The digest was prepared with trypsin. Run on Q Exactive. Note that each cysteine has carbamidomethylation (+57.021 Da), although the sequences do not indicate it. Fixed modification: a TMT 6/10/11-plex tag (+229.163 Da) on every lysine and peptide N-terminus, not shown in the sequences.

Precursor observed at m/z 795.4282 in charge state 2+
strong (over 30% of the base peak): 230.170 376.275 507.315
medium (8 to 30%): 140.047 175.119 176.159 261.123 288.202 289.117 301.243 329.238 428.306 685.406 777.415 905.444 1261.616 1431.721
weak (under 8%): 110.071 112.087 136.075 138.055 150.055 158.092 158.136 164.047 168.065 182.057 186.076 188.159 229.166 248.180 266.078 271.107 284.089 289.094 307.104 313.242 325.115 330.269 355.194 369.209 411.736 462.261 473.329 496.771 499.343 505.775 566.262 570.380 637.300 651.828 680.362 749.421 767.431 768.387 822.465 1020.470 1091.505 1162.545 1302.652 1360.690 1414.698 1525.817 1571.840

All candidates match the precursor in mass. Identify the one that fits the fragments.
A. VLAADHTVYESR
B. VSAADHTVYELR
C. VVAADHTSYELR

Choice C (VVAADHTSYELR). Looking at matched b and y ions, we get 3 for A, 7 for B and 19 for C.

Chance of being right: 99%
Assigned peaks: 110.071 is immonium H, 112.087 is immonium R-NH3, 136.075 is immonium Y, 158.092 is y1-NH3, 175.119 is y1, 230.170 is intact tag, 288.202 is y2, 301.243 is a1, 329.238 is b1, 411.736 is b6++, 428.306 is b2, 462.261 is b7++, 496.771 is b8-H2O++, 499.343 is b3, 505.775 is b8++, 570.380 is b4, 651.828 is b10++, 685.406 is b5, 768.387 is y6, 822.465 is b6, 905.444 is y7, 1020.470 is y8, 1091.505 is y9, 1162.545 is y10, 1261.616 is y11, 1302.652 is b10